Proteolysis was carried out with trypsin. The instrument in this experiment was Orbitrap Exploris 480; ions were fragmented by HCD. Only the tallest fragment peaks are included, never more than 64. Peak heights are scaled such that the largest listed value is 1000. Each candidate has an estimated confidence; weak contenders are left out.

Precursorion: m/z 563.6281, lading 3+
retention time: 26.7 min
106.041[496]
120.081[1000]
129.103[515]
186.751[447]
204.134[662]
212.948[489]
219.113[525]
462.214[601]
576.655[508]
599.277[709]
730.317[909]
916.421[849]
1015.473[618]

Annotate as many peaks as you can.
120.081 imm(F), 129.103 y1-H2O, 204.134 y2, 219.113 b2, 462.214 y4, 599.277 y5, 730.317 y6, 916.421 y8, 1015.473 y9

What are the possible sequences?
FADKVIVSVMHEEGK
Assignment confidence: very strong
Other candidates: none close

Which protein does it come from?
FAD-binding protein (CPZ25_013410, A0A4P9CC13), residues 170 to 184.